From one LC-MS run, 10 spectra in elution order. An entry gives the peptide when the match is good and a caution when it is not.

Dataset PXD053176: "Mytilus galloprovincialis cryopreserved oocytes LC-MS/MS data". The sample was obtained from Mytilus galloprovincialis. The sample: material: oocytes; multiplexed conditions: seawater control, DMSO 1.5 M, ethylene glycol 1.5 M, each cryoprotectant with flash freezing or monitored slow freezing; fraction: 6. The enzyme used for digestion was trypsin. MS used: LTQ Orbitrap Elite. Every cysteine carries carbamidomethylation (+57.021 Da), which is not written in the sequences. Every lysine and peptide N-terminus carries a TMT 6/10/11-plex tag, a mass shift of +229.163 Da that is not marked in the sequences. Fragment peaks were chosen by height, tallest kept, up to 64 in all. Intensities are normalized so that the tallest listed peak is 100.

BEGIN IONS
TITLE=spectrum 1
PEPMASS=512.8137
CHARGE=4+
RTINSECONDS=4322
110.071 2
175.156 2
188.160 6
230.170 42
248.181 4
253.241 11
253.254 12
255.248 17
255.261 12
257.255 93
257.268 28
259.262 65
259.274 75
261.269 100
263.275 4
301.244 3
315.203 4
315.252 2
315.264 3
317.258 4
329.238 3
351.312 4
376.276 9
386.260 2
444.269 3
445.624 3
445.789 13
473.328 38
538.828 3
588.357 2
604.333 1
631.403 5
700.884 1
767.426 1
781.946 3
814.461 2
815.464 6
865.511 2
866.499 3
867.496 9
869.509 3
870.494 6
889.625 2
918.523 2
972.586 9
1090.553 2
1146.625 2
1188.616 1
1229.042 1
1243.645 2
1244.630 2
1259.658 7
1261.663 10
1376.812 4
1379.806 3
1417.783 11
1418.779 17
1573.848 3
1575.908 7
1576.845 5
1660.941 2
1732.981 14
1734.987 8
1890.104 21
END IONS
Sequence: VGKNDMKDPK
Match probability: 90%
Elemental formula: C79[13C]16H162N18[15N]4O24S | Precursor error: -0.7 ppm | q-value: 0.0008
Fragment matches: 230.170 [tag ion] | 473.328 [y2] | 972.586 [b5] | 376.276 [y1] | 1575.908 [b8] | 301.244 [a1] | 329.238 [b1] | 538.828 [y5++] | 588.357 [y3] | 386.260 [b2]

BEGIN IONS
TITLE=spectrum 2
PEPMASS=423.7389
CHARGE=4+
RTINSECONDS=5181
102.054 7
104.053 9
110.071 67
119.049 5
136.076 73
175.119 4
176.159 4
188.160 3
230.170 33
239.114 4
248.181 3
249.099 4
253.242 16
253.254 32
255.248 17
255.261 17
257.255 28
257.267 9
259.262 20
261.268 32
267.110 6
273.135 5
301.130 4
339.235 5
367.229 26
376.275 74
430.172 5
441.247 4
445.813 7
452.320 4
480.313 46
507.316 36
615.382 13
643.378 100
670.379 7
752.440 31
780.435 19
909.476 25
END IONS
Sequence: HLYHELYMK
Match probability: 99%
Elemental formula: C74[13C]8H124N16[15N]2O18S | Precursor error: -0.3 ppm | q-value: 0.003 | Protein match: Ribosomal protein L19 (MGAL_10B048134, A0A8B6C9W6) | Location: 116-124
Fragment matches: 643.378 [b3] | 376.275 [y1] | 136.076 [immonium Y] | 110.071 [immonium H] | 480.313 [b2] | 507.316 [y2] | 230.170 [tag ion] | 752.440 [a4] | 367.229 [b1] | 909.476 [b5] | 780.435 [b4] | 615.382 [a3] | 104.053 [immonium M] | 670.379 [y3] | 102.054 [immonium E] | 267.110 [HE internal] | 430.172 [YHE internal] | 339.235 [a1] | 273.135 [YH-CO internal] | 301.130 [YH internal] | 452.320 [a2] | 249.099 [HE-H2O internal] | 239.114 [HE-CO internal]

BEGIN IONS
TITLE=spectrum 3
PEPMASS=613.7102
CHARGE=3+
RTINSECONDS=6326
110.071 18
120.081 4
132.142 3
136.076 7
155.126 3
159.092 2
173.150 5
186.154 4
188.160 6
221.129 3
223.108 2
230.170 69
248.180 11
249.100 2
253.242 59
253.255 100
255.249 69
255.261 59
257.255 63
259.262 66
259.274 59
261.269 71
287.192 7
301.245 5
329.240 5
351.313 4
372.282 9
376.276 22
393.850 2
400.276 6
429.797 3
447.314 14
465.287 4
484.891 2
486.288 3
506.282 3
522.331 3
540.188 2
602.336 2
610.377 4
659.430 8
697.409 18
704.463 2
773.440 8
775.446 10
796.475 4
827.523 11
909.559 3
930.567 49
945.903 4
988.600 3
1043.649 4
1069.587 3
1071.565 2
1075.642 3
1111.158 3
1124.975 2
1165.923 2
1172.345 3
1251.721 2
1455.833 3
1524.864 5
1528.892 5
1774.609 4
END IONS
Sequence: VKEDIVSYAK
Match probability: 90%
Elemental formula: C76[13C]12H146N15[15N]3O23 | Precursor error: -1.9 ppm | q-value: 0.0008 | Protein match: Myosin VII (MGAL_10B076755, A0A8B6H951) | Location: 1462-1471
Fragment matches: 230.170 [tag ion] | 930.567 [b4] | 376.276 [y1] | 697.409 [y4] | 447.314 [y2] | 136.076 [immonium Y] | 329.240 [b1] | 301.245 [a1] | 1043.649 [b5] | 610.377 [y3] | 796.475 [y5] | 522.331 [b5++] | 909.559 [y6]

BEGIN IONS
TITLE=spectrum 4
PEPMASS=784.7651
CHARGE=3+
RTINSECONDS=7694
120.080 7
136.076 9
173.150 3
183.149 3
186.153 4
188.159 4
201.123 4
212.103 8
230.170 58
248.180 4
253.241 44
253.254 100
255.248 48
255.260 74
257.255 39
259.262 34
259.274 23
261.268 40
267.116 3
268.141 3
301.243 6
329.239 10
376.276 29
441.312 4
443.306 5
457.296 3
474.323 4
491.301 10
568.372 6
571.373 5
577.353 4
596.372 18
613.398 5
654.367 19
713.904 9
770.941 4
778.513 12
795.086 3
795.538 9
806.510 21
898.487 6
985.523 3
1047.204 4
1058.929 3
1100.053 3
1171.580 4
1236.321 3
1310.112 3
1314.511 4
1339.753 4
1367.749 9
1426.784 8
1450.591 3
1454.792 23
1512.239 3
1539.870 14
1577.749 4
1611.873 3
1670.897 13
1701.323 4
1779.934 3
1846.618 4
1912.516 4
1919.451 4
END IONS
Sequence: VQRPIPNFGESLMYDK
Match probability: 99%
Elemental formula: C101[13C]8H172N24[15N]2O29S | Precursor error: +0.9 ppm | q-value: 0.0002 | Protein match: Nuclear pore complex protein Nup98-Nup96 (MGAL_10B024820, A0A8B6DUI3) | Location: 1139-1154
Fragment matches: 230.170 [tag ion] | 376.276 [y1] | 1454.792 [b11] | 806.510 [b5-NH3] | 654.367 [y3] | 596.372 [b3-NH3] | 491.301 [y2] | 329.239 [b1] | 136.076 [immonium Y] | 1367.749 [b10] | 120.080 [immonium F] | 898.487 [y5] | 301.243 [a1] | 613.398 [b3] | 1171.580 [y8] | 457.296 [b2] | 985.523 [y6]

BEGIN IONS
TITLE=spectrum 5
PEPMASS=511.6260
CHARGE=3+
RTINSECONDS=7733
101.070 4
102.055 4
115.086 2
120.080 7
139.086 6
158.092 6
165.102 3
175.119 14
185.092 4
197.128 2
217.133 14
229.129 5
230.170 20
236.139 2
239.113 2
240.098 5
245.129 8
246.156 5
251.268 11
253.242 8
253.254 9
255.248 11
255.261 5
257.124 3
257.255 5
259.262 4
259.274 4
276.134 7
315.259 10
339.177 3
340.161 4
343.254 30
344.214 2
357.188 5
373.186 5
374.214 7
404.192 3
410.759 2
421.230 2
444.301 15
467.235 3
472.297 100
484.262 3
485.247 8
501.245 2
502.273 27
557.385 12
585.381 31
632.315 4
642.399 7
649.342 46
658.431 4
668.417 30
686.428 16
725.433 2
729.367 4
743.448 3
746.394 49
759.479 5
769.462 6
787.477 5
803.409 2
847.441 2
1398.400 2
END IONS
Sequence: LELTTPFQQAR
Match probability: 99%
Elemental formula: C66[13C]4H114N17[15N]O20 | Precursor error: +0.0 ppm | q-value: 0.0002 | Protein match: Vitellogenin domain-containing protein (MGAL_10B068583, A0A8B6DJL7) | Location: 1866-1876
Fragment matches: 472.297 [b2] | 746.394 [y6] | 649.342 [y5] | 585.381 [b3] | 668.417 [b4-H2O] | 343.254 [b1] | 502.273 [y4] | 230.170 [tag ion] | 686.428 [b4] | 444.301 [a2] | 175.119 [y1] | 217.133 [PF-CO internal] | 557.385 [a3] | 315.259 [a1] | 245.129 [PF internal] | 485.247 [y4-NH3] | 120.080 [immonium F] | 374.214 [y3] | 276.134 [FQ internal] | 769.462 [b5-H2O] | 158.092 [y1-NH3] | 373.186 [PFQ internal] | 246.156 [y2] | 229.129 [y2-NH3] | 787.477 [b5] | 357.188 [y3-NH3] | 759.479 [a5] | 632.315 [y5-NH3] | 658.431 [a4] | 729.367 [y6-NH3] | 101.070 [immonium Q] | 102.055 [immonium E] | 257.124 [QQ internal] | 484.262 [y4-H2O] | 404.192 [FQQ internal] | 847.441 [y7] | 501.245 [PFQQ internal]

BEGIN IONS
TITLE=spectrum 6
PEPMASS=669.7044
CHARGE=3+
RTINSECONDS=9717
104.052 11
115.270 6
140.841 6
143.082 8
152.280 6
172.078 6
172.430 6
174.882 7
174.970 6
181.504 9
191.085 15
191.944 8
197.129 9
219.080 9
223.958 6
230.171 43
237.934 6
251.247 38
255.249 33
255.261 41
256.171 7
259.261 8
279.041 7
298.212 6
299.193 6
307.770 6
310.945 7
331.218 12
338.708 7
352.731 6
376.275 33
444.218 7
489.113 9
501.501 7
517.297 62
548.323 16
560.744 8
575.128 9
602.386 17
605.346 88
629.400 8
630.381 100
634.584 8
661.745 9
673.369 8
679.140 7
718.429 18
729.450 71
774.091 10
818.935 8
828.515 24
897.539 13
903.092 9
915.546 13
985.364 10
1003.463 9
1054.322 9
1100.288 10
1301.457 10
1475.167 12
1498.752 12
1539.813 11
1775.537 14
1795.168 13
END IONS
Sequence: TWIVVSMDQIGGDK
Match probability: 99%
Elemental formula: C84[13C]8H149N19[15N]2O26S | Precursor error: +0.1 ppm | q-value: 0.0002 | Protein match: Hemicentin (MGAL_10B080493, A0A8B6D6P0) | Location: 1886-1899
Fragment matches: 630.381 [b3] | 605.346 [y4] | 729.450 [b4] | 517.297 [b2] | 230.171 [tag ion] | 376.275 [y1] | 828.515 [b5] | 718.429 [y5] | 602.386 [a3] | 548.323 [y3] | 191.085 [SM-CO internal] | 897.539 [b6-H2O] | 915.546 [b6] | 331.218 [b1] | 104.052 [immonium M] | 219.080 [SM internal]

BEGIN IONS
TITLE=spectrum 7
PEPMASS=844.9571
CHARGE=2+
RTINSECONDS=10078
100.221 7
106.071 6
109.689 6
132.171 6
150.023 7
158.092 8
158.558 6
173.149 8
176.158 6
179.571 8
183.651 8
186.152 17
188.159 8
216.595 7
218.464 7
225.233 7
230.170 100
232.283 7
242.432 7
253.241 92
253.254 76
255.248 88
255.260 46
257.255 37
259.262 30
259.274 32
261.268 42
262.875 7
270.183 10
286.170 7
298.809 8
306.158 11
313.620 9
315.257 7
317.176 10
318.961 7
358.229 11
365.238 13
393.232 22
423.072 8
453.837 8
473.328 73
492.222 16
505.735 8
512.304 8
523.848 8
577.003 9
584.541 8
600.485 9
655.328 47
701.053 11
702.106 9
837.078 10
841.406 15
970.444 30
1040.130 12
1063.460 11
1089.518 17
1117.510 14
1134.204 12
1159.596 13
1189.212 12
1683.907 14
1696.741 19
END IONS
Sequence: YFDWEFVPK
Match probability: 99%
Elemental formula: C79[13C]8H119N13[15N]2O19 | Precursor error: -1.1 ppm | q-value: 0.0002
Fragment matches: 230.170 [tag ion] | 473.328 [y2] | 655.328 [b3] | 970.444 [b5] | 393.232 [b1] | 1089.518 [a6] | 841.406 [b4] | 1117.510 [b6] | 365.238 [a1] | 512.304 [a2]

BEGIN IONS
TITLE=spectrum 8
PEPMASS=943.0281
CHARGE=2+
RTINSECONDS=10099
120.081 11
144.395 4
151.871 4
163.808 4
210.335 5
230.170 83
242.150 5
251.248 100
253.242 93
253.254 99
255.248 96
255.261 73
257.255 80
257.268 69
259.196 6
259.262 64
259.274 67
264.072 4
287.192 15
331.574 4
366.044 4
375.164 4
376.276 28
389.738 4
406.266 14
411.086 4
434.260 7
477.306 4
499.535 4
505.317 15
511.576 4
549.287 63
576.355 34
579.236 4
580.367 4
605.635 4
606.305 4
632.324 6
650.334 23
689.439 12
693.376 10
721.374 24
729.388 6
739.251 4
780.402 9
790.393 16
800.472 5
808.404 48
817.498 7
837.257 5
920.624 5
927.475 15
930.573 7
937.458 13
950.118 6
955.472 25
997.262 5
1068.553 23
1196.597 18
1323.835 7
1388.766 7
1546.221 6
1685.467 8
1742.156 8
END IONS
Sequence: GFDTASFLQLAEK
Match probability: 99%
Elemental formula: C81[13C]8H139N17[15N]2O25 | Precursor error: +0.9 ppm | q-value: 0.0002 | Protein match: CSMD (MGAL_10B076815, A0A8B6GEX6) | Location: 484-496
Fragment matches: 230.170 [tag ion] | 549.287 [b3] | 808.404 [b6] | 576.355 [y3] | 376.276 [y1] | 955.472 [b7] | 721.374 [b5] | 650.334 [b4] | 1068.553 [b8] | 790.393 [b6-H2O] | 287.192 [b1] | 927.475 [a7] | 505.317 [y2] | 406.266 [a2] | 937.458 [b7-H2O] | 689.439 [y4] | 120.081 [immonium F] | 693.376 [a5] | 817.498 [y5] | 434.260 [b2] | 259.196 [a1] | 632.324 [b4-H2O] | 800.472 [y5-NH3]

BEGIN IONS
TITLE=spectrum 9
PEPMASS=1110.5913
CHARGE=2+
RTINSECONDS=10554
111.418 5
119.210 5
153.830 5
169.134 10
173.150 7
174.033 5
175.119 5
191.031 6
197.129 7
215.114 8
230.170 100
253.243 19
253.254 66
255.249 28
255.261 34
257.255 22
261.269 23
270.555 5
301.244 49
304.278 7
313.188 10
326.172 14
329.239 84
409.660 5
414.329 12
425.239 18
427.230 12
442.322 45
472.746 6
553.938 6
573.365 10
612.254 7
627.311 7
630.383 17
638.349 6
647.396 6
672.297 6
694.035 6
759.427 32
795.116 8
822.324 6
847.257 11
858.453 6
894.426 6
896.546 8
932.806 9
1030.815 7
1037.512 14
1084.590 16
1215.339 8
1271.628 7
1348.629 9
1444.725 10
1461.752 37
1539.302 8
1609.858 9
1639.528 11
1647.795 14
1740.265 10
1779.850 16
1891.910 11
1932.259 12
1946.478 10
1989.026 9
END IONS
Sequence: VIMGEPVEVVNVLYGCGR
Match probability: 99%
Elemental formula: C95[13C]4H163N24[15N]O28S2 | Precursor error: +1.6 ppm | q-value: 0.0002 | Protein match: Multifunctional protein CAD (MGAL_10B027327, A0A8B6FPV1) | Location: 485-502
Fragment matches: 230.170 [tag ion] | 329.239 [b1] | 301.244 [a1] | 442.322 [b2] | 1461.752 [y13] | 759.427 [b5] | 425.239 [PVEV internal] | 630.383 [b4] | 1084.590 [b8] | 326.172 [EPV internal] | 1647.795 [y15] | 1037.512 [y9] | 414.329 [a2] | 1891.910 [y17] | 313.188 [VVN internal] | 1444.725 [y13-NH3] | 573.365 [b3] | 1989.026 [b16] | 215.114 [y2-NH3] | 612.254 [y5] | 638.349 [PVEVVN internal] | 175.119 [y1]

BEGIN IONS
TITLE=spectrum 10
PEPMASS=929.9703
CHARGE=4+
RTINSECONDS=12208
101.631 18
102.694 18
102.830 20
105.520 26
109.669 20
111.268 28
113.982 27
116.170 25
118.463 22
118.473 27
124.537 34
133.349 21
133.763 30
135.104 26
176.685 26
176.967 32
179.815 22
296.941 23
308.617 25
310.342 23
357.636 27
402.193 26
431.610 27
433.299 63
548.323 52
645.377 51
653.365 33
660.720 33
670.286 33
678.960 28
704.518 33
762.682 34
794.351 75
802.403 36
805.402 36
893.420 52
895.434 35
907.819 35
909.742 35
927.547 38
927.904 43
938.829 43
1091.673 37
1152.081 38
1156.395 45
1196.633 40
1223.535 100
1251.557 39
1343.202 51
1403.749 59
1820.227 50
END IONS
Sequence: NYDGDVQSDIVAQGYGSLGLMTSVLVCPDGK
Match probability: 60%
Fragment matches: 1223.535 [b9] | 794.351 [b5] | 433.299 [y2] | 893.420 [b6] | 548.323 [y3] | 645.377 [y4] | 805.402 [y5]